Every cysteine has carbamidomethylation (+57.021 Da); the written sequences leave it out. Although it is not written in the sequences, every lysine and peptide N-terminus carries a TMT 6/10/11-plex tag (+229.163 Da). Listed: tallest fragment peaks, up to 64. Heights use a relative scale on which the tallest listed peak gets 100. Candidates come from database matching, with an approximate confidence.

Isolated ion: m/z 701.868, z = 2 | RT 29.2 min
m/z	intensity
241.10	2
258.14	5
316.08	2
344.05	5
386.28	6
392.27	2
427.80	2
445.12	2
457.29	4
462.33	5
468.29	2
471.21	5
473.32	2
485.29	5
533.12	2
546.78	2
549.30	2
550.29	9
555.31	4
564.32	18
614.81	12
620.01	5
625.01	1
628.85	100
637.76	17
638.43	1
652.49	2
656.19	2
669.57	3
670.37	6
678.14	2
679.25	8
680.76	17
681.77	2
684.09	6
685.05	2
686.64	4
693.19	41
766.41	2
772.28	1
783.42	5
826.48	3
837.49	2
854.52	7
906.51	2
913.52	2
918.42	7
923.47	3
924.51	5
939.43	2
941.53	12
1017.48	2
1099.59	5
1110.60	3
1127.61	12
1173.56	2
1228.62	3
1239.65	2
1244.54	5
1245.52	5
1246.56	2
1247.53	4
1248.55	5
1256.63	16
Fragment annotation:
mz,ion
258.14,y2-H2O
386.28,b1
457.29,a2
462.33,y3
468.29,b2-NH3
485.29,b2
564.32,b3-H2O or b8 2+
628.85,b9 2+
652.49,b4-NH3
693.19,parent-H2O 2+
766.41,b5-NH3
783.42,b5
826.48,a6
837.49,b6-NH3
854.52,b6
918.42,y8
923.47,b7-H2O
924.51,b7-NH3
941.53,b7
1017.48,y9
1099.59,a8
1110.60,b8-NH3
1127.61,b8
1228.62,a9
1239.65,b9-NH3
1256.63,b9
Best hit: RVPSNASWEQ
Certainty: very strong, 99%
Monoisotopic mass: 1401.7204 Da
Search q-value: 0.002
Protein: Pre-mRNA-processing factor 40 homolog A (PRPF40A, O75400)
Location: 408-417
Species: Homo sapiens
Specificity: one end was not made by the enzyme

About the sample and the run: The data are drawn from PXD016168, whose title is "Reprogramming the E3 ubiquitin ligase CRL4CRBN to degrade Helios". Sample from Homo sapiens. Recorded for this sample: run type: fraction series; strain: Jurkat; material: cells; health: T-cell acute lymphoblastic leukemia cell line; time: 4 hours; tmt channels: vehicle (DMSO) x3, ALV1 1 µM, ALV2 1 µM; fraction: 4. Proteolytic enzyme: trypsin. Instrument used: Orbitrap Fusion Lumos. Fragmentation used: CID. Fragment tolerance: 0.5 m/z.